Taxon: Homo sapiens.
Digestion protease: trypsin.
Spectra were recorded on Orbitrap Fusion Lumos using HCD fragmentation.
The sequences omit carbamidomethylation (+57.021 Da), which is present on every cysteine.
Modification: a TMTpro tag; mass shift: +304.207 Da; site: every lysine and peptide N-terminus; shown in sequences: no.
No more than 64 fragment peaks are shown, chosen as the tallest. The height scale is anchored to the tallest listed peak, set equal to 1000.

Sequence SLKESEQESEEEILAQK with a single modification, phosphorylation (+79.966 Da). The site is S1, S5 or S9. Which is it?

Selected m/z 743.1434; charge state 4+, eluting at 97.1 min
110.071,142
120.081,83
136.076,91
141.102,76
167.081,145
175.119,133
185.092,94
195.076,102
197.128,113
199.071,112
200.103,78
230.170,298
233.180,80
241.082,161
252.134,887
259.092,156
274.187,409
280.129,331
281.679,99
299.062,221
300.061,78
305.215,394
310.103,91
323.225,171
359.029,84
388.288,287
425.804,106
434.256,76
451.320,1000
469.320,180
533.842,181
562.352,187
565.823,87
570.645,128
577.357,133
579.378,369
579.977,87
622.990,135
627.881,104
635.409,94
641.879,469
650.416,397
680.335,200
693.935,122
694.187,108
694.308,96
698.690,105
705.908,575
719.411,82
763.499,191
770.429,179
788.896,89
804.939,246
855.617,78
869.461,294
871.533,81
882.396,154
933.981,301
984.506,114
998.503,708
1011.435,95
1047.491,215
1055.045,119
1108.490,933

S9 accounts for b6++ at 641.879, b7++ at 705.908 and b8++ at 770.429, which S5 cannot do. The assignment to S9 agrees with b4++ at 533.842, b6++ at 641.879 and b7++ at 705.908, while the assignment to S1 does not. It is on S9, making the peptide SLKESEQES(+79.97)EEEILAQK.

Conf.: confident, 99%
Explained peaks: {"200.103": "int AQ", "241.082": "int EE-H2O", "259.092": "int EE", "281.679": "y2-NH3++", "305.215": "whole tag", "451.320": "y1", "469.320": "b3++", "533.842": "b4++", "562.352": "y2-NH3", "577.357": "b5++", "579.378": "y2", "641.879": "b6++", "650.416": "y3", "705.908": "b7++", "763.499": "y4", "770.429": "b8++", "804.939": "b9-H3PO4++", "869.461": "b10-H3PO4++", "933.981": "b11-H3PO4++", "998.503": "b12-H3PO4++", "1047.491": "b12++", "1055.045": "b13-H3PO4++"}